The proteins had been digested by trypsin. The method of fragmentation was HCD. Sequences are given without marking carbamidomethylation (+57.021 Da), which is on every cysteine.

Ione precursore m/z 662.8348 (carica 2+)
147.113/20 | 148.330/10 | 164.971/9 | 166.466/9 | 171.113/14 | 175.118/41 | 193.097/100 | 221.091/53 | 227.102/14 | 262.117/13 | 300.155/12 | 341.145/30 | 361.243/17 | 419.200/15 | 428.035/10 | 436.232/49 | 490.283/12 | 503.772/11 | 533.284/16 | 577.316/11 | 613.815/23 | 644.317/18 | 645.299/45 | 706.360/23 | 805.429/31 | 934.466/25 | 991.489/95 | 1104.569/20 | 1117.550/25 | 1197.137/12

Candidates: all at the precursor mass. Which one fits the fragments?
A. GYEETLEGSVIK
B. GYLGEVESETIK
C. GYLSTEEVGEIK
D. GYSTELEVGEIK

B
A count of matched b and y ions gives 3 for A, 10 for B, 4 for C and 3 for D.

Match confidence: 99%
Ions assigned:
mz,ion
193.097,a2
991.489,y9
221.091,b2
805.429,y7
934.466,y8
706.360,y6
147.113,y1
1104.569,y10
361.243,y3
171.113,internal LG
300.155,internal LGE
490.283,y4
577.316,y5